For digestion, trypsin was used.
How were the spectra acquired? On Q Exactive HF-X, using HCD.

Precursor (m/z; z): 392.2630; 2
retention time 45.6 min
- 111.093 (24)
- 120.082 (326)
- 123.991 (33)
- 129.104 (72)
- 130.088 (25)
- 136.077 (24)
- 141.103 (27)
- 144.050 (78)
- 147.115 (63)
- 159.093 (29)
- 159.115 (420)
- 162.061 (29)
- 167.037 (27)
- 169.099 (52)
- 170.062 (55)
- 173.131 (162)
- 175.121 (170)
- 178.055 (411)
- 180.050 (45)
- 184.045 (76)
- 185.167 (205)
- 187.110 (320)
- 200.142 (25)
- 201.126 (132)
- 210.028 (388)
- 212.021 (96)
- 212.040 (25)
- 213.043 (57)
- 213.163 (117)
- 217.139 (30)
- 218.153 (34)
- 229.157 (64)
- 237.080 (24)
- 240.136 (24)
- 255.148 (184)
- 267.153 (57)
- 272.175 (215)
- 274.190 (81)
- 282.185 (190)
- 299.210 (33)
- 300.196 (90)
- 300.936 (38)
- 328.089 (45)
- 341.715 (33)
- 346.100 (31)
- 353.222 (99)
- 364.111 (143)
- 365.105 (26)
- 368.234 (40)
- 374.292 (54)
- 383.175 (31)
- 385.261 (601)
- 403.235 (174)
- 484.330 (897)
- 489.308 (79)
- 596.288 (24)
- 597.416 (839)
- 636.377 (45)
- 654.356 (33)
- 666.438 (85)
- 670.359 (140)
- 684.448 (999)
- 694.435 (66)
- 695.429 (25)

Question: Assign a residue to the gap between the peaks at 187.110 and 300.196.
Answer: It works out to 113.086, which fits leucine or isoleucine (L/I) (residue mass 113.084).

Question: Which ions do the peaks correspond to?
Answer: 175.121 -> y1+, 272.175 -> y2+, 385.261 -> y3+, 484.330 -> y4+, 597.416 -> y5+, 299.210 -> y5++, 684.448 -> y6+, 187.110 -> b2+, 300.196 -> b3+, 255.148 -> y2-NH3+, 368.234 -> y3-NH3+, 666.438 -> y6-H2O+, 169.099 -> b2-H2O+, 282.185 -> b3-H2O+, 159.115 -> a2+, 173.131 -> int(SL-CO), 185.167 -> int(LV-CO), 201.126 -> int(SL), 213.163 -> int(LV)

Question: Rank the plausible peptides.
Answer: VSLVLPR
Confidence in the match: 0.99
Alternative assignments: n/a

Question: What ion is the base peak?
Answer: That's y6+ at m/z 684.448, in other words the last 6 residues (SLVLPR), charge 1+.

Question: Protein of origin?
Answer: Cof-type HAD-IIB family hydrolase (KII88_03055, A0AB35FYK7, Leuconostoc gelidum), residues 153 to 159 (other genes whose proteins hold it: 2).

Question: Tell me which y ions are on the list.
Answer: y1, y2, y3, y4, y5 and y6.

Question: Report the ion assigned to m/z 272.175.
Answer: You are looking at y2+ at m/z 272.175, which corresponds to the last 2 residues (PR), charge 1+.